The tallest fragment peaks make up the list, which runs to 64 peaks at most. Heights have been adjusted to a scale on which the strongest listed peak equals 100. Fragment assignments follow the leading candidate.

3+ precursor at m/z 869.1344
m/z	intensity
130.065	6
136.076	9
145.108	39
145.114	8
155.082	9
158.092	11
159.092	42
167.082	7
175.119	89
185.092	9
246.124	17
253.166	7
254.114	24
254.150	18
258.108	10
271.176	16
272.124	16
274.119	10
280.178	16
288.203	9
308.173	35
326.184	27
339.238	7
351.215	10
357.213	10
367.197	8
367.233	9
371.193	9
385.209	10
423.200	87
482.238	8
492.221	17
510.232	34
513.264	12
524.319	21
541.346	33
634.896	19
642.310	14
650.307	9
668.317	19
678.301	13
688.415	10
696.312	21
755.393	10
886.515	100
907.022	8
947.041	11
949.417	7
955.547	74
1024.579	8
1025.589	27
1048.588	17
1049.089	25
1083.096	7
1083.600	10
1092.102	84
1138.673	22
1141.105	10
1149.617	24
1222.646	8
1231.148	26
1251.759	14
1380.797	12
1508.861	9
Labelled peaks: y1 +R at 175.119 | y2 +I at 288.203 | y5 +PGV at 541.346 | y5²⁺ at 271.176 | y6 +F at 688.415 | y8 +PT at 886.515 | y11²⁺ +LLR at 634.896 | y16²⁺ at 907.022 | y17²⁺ +P at 955.547 | y18²⁺ +W at 1048.588 | y19²⁺ +S at 1092.102 | y20²⁺ +N(deam) at 1149.617 | b1 +(itraq4)-Y at 308.173 | b2 +N(deam) at 423.200 | b3 +S at 510.232 | b4 +W at 696.312 | y1-NH3 at 158.092 | y5-NH3 at 524.319 | y9-NH3 at 1025.589 | y10-NH3 at 1138.673 | y11-NH3 at 1251.759 | y12-NH3 at 1380.797 | y13-NH3 at 1508.861 | y17-NH3²⁺ at 947.041 | y19-H2O²⁺ at 1083.096 | y20-NH3²⁺ at 1141.105 | b3-H2O at 492.221 | b4-H2O at 678.301 | b7-H2O at 949.417 | a1 at 280.178 | a3 at 482.238 | a4 at 668.317 | int(PG) at 155.082 | int(PS-H2O) at 167.082 | int(PS) at 185.092 | int(SW-CO) at 246.124 | int(PSS-H2O) at 254.114 | int(PGV) at 254.150 | int(QE) at 258.108 | int(PSS) at 272.124 | int(SW) at 274.119 | int(PGVI) at 367.233 | int(LQE) at 371.193 | int(PSSL) at 385.209 | int(PSSLQ) at 513.264 | int(PSSLQE) at 642.310 | imm Y at 136.076 | imm W at 159.092 | intact tag at 145.108 | y18²⁺ isotope at 1049.089 | y19-H2O²⁺ isotope at 1083.600
Peptide: (itraq4)-YN(deam)SWPSSLQELLRPTFPGVIR
Confidence: 99%
Other candidates: none in contention
Molecular formula: C118[13C]3H185N30[15N]O33; Calculated monoisotopic mass: 2604.3822 Da; Intensity explained: 89%; Cleavages seen: 11 of 20; Taxon: Mus musculus

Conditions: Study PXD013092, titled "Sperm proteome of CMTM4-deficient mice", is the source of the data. The sample originates from Mus musculus. Experimental condition: material: sperm; itraq mix: Cmtm4 knockout and wild type. Proteins were digested with trypsin. Spectrometer: Q Exactive.